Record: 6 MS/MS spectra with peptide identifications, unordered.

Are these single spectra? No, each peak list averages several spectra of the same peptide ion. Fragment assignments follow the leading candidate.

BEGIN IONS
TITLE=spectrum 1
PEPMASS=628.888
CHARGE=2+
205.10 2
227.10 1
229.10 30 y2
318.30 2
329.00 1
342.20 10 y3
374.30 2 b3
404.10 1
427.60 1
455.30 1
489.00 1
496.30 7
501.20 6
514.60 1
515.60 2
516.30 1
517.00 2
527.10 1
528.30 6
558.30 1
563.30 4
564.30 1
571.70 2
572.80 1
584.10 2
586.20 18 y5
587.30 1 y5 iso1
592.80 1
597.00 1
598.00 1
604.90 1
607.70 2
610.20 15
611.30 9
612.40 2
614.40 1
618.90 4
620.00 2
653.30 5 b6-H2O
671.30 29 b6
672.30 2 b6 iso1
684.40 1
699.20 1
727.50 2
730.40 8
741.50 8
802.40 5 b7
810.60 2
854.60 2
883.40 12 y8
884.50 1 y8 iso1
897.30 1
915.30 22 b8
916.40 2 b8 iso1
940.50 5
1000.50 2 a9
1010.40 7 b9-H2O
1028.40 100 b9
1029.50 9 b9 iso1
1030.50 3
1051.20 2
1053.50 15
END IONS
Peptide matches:
* IIFPSIMLLPL [0.99]
Modified residues: none

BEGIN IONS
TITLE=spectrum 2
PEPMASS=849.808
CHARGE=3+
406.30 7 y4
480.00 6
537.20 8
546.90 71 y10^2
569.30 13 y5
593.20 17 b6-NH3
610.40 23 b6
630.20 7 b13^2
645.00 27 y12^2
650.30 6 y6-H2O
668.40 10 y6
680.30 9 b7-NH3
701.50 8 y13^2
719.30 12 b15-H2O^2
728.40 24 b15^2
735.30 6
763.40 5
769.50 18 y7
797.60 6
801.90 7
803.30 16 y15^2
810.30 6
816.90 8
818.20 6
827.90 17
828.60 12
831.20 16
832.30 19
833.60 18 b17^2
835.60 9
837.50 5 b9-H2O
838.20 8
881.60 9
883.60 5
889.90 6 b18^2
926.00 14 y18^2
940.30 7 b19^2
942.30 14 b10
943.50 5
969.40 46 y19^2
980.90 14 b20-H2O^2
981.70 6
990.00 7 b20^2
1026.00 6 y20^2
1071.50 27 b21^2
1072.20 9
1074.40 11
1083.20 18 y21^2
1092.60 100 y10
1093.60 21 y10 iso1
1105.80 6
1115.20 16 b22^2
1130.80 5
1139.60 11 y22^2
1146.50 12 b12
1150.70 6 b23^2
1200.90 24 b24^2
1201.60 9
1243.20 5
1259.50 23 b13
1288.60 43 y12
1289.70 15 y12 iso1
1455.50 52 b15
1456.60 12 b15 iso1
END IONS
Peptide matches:
* GVILNISSASGM(ox)LPVPLLTVYSATK [0.99]
Modified residues: oxidation on M12

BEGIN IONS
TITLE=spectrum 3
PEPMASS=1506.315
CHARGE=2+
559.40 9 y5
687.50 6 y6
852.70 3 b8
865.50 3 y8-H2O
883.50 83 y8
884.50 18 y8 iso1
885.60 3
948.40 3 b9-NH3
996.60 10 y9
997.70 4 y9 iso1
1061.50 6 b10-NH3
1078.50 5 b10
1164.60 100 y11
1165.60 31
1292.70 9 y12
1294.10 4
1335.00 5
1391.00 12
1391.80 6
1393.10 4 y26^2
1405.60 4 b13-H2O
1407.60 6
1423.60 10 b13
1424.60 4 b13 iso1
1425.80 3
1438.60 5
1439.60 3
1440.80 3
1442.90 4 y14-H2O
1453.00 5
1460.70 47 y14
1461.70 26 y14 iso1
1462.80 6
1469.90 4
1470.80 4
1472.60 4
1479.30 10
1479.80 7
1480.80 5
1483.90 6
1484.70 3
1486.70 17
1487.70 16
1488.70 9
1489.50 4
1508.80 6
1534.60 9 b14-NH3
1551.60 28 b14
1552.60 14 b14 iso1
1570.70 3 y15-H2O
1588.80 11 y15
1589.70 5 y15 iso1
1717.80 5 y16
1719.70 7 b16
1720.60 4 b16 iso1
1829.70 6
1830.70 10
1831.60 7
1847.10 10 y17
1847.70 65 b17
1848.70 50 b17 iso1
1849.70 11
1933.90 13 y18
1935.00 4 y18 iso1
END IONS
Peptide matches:
* IINLGPIMLISEEQPAQPALPVQPEGTR [0.90]
Modified residues: none

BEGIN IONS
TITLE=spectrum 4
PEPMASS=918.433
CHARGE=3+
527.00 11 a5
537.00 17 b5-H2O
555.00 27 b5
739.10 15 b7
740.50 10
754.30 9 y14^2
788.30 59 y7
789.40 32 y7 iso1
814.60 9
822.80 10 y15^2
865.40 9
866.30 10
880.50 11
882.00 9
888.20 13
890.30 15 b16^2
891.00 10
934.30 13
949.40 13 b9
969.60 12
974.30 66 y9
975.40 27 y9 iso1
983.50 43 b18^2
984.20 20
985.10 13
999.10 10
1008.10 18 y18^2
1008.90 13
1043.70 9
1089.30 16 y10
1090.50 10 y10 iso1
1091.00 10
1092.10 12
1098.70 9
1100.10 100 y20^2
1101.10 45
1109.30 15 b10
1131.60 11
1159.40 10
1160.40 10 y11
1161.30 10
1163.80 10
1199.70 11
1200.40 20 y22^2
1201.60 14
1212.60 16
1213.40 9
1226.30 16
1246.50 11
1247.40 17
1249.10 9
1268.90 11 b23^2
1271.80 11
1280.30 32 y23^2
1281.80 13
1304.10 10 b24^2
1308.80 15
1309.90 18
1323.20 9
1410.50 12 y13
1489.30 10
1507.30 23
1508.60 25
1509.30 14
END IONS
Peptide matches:
* HGC(cam)SLPSPLC(cam)HPSYADSVPTC(cam)VIAK [0.99]
Modified residues: carbamidomethylation on C3, carbamidomethylation on C10 and carbamidomethylation on C21

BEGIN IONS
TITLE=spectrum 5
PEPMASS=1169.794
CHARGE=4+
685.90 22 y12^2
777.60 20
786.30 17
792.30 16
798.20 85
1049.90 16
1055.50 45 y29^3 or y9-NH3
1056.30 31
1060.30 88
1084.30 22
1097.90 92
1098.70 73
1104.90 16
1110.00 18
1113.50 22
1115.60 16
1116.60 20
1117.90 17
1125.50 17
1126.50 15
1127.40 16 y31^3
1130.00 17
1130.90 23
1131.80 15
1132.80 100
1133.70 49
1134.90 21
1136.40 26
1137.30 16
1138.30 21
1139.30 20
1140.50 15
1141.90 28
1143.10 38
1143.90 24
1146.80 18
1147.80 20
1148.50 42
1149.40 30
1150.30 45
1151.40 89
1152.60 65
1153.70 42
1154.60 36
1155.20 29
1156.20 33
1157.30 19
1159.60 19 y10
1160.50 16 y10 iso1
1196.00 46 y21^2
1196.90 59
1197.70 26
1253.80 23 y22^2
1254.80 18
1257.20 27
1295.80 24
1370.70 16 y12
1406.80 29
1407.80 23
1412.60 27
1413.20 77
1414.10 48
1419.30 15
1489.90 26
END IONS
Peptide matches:
* LPTEPGAQDWDSESPETGSSVDAPPRPYHTTPNSHFGTENVLR [0.90]
Modified residues: none

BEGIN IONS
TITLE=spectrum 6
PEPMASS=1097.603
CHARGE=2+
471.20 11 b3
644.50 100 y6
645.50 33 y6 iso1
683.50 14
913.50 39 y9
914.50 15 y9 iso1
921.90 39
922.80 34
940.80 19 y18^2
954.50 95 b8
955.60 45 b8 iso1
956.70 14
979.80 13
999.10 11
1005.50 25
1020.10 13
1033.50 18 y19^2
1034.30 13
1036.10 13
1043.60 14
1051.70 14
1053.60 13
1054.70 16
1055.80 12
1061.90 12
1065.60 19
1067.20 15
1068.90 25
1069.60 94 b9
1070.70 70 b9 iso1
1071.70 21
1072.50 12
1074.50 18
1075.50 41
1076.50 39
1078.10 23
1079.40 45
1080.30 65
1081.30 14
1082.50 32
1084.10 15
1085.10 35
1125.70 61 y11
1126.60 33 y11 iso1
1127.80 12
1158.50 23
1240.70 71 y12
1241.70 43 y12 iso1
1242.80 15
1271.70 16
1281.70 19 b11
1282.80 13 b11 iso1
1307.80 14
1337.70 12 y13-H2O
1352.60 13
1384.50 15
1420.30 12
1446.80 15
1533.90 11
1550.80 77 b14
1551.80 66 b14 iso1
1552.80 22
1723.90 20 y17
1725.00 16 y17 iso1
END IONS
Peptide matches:
* KWRPIASDDIVPGDIVSIGR [0.90]
Modified residues: none

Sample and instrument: The sample derives from Rattus norvegicus. For these spectra the fragmentation method was CID. Low-resolution MS/MS; allow 0.5 m/z on fragment masses.